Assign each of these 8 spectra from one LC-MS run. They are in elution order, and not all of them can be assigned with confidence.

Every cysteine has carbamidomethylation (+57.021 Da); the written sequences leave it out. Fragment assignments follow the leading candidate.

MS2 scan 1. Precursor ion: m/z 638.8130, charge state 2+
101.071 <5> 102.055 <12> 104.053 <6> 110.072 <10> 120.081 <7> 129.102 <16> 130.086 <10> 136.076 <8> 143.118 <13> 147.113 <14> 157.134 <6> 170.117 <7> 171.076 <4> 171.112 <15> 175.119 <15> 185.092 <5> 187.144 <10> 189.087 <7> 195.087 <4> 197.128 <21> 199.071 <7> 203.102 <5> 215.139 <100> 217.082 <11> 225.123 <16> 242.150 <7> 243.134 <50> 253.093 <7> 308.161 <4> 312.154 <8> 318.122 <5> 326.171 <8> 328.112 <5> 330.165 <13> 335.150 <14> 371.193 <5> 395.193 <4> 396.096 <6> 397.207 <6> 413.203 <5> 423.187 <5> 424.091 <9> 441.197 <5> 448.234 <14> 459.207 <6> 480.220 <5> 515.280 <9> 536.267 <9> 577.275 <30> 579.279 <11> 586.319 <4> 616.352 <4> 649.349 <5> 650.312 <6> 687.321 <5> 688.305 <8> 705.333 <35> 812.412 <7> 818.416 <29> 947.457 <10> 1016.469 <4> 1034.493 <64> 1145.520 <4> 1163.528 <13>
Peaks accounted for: no ion series assigned
ID: no reliable match
Precursor neutral mass: 1275.611 Da

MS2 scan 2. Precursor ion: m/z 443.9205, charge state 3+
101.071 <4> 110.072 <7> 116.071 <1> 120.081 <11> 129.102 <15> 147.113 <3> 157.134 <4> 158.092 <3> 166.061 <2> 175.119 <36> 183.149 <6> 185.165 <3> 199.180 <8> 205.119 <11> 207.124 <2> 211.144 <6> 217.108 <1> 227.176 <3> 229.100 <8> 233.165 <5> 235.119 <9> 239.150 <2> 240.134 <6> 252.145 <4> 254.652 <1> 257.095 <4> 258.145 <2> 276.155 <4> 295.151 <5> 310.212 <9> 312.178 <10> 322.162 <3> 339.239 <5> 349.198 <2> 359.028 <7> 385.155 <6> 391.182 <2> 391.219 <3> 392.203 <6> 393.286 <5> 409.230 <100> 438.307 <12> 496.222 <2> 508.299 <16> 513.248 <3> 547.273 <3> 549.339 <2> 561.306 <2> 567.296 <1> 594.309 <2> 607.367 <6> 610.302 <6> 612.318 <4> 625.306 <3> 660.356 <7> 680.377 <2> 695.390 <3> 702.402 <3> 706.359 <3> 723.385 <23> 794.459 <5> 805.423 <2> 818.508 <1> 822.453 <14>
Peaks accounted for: no ion series assigned
ID: not identified
Precursor neutral mass: 1328.740 Da

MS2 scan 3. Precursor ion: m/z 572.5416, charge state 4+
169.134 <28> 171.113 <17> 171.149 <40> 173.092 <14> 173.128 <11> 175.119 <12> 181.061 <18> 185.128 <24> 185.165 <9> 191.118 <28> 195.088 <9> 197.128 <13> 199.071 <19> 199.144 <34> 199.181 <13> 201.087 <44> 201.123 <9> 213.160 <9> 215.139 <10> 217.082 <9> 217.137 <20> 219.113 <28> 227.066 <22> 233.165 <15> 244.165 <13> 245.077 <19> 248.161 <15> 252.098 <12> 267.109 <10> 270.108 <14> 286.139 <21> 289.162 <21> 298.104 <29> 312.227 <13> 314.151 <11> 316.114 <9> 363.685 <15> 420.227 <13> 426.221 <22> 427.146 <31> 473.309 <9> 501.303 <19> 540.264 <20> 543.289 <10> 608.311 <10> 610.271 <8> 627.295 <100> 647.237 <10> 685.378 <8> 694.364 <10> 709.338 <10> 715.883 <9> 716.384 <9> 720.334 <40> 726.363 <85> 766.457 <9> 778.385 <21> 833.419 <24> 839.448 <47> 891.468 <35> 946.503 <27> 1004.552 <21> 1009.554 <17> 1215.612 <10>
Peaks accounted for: no ion series assigned
ID: no reliable match
Precursor neutral mass: 2286.137 Da

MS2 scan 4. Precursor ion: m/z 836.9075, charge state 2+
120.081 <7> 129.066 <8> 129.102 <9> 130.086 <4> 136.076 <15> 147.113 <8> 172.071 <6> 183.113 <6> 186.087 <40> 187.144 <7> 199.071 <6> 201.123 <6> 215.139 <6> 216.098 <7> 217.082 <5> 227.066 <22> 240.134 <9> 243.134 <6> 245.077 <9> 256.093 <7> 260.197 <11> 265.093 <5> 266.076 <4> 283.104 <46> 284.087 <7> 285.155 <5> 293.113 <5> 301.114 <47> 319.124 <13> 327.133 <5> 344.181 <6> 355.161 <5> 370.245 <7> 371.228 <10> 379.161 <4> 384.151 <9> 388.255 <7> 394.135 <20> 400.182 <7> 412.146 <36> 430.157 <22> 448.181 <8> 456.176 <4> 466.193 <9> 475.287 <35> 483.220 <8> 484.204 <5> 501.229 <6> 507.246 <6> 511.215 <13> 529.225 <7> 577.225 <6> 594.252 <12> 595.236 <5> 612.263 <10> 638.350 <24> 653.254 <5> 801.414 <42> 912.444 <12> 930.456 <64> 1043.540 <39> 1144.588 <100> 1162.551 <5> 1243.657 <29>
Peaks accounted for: no ion series assigned
ID: no reliable match
Precursor neutral mass: 1671.800 Da

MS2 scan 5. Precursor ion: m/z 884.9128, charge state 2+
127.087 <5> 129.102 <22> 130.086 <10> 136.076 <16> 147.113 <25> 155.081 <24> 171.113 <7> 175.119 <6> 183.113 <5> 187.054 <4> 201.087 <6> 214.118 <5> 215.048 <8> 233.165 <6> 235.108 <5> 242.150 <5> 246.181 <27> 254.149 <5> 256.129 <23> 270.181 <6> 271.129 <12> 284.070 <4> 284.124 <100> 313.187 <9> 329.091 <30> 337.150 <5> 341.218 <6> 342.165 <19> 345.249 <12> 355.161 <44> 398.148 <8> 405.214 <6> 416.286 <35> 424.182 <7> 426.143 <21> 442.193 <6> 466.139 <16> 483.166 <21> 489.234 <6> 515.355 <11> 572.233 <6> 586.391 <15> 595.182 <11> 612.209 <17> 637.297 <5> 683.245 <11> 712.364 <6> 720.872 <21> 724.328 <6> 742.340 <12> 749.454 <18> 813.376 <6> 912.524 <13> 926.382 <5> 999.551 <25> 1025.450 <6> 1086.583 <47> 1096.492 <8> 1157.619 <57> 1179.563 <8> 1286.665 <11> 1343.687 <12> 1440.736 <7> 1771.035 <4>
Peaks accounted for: no ion series assigned
ID: no reliable match
Precursor neutral mass: 1767.811 Da

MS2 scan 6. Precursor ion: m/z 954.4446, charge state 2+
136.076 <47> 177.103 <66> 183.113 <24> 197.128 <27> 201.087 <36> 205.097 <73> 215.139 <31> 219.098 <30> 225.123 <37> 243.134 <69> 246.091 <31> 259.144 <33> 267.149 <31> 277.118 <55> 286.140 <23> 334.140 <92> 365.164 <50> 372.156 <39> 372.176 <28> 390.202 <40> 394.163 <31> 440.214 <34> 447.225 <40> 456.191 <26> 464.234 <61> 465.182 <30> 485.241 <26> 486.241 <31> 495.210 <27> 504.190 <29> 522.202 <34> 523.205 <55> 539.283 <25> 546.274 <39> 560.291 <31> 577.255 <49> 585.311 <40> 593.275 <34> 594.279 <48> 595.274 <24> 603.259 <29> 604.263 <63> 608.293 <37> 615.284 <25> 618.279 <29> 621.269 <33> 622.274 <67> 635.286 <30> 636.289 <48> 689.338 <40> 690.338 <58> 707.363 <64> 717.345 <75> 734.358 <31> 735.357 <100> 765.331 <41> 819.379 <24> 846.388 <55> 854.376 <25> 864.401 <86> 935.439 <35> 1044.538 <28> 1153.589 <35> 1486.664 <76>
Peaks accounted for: no ion series assigned
ID: no confident match
Precursor neutral mass: 1906.875 Da

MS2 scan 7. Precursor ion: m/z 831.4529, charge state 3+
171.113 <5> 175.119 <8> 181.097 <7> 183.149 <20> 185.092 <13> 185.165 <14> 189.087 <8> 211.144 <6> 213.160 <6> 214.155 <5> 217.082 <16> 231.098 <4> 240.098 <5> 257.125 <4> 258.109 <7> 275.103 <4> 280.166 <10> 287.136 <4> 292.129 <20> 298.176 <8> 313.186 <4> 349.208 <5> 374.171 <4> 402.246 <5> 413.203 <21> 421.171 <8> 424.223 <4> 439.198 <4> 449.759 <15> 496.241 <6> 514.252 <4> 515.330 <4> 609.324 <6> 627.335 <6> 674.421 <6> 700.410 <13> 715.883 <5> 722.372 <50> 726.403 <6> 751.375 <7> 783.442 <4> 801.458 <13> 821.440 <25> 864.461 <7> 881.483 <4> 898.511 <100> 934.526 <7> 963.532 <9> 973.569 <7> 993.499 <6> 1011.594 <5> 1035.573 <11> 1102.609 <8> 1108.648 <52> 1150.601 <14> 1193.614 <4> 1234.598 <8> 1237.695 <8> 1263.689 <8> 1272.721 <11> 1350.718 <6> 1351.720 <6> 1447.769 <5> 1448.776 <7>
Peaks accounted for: no ion series assigned
ID: no peptide assigned
Precursor neutral mass: 2491.337 Da

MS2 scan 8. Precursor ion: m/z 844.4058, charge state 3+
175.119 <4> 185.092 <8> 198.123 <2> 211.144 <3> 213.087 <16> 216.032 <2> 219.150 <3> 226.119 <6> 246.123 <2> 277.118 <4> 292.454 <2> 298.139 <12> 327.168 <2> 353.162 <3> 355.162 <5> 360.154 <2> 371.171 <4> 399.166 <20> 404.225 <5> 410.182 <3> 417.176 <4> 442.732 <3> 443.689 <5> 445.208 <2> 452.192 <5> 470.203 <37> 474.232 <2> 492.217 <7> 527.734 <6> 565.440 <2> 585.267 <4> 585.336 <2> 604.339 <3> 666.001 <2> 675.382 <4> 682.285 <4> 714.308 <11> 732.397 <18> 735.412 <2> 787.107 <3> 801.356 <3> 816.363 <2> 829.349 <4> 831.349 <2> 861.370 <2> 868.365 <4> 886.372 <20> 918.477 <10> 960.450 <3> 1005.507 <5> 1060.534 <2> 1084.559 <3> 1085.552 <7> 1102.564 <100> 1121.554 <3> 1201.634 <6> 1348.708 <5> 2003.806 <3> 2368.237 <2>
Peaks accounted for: no ion series assigned
ID: unidentified
Precursor neutral mass: 2530.196 Da

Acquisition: The sample analysed here came from Dicentrarchus labrax. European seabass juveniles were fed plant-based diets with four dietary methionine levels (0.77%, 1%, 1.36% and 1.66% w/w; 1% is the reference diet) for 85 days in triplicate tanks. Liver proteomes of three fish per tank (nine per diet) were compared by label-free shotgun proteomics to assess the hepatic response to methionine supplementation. Conditions of this sample: material: liver; time: 85 days of feeding. The sample was digested using trypsin. Acquisition instrument: Q Exactive.